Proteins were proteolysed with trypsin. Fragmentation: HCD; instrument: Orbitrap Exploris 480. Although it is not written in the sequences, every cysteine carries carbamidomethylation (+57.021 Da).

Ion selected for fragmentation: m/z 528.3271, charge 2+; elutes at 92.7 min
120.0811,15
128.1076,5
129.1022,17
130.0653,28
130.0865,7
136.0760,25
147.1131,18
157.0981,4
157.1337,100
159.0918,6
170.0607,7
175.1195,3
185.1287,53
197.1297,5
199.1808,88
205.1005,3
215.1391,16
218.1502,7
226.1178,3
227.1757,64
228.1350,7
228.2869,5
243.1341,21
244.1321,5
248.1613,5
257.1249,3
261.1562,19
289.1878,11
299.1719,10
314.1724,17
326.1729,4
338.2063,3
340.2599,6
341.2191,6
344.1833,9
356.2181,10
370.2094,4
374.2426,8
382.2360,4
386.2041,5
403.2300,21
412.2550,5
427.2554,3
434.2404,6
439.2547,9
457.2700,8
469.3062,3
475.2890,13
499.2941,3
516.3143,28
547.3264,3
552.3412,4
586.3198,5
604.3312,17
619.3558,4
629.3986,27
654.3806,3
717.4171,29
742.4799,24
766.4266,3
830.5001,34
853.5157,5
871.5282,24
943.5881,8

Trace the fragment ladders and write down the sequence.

A precursor at m/z 528.3271 with charge 2+ means a neutral mass of 1054.640 Da.

y ions: C-terminus first, starting mass water plus a proton (19.018):
y1 147.1131: +128.0953 = K
y2 218.1502: +71.0371 = A
y3 289.1878: +71.0376 = A
y4 403.2300: +114.0422 = N
y5 516.3143: +113.0843 = L/I
y6 629.3986: +113.0843 = L/I
y7 742.4799: +113.0813 = L/I
y8 871.5282: +129.0483 = E
The gap from the last y ion to the whole peptide (MH+) is 184.12, which corresponds to a gap that fits A + L/I (order open)

In the b series, reading runs from the N-terminus and begins at a proton (1.007):
b2 185.1287: +184.1214 = a gap that fits A + L/I (order open)
b3 314.1724: +129.0437 = E
b4 427.2554: +113.0830 = L/I

Partial sequence: [gap 184.1214]ELLLNAAK. Any L could be I.

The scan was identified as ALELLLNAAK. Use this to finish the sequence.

Gap 184.1214 -> AL (184.121)
Calculated mass 1054.639 Da; observed 1054.640 Da.

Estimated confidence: very high
Assigned peaks: 129.1022 is y1-H2O; 130.0865 is y1-NH3; 147.1131 is y1; 157.1337 is a2; 185.1287 is b2; 218.1502 is y2; 257.1249 is internal-NAA; 289.1878 is y3; 299.1719 is internal-LNA; 314.1724 is b3; 338.2063 is internal-LEL-H2O; 340.2599 is internal-LLL; 341.2191 is internal-LLN; 356.2181 is internal-LEL; 370.2094 is internal-LNAA; 386.2041 is y4-NH3; 403.2300 is y4; 412.2550 is internal-LLNA; 427.2554 is b4; 469.3062 is internal-LELL; 516.3143 is y5; 629.3986 is y6; 742.4799 is y7; 853.5157 is y8-H2O; 871.5282 is y8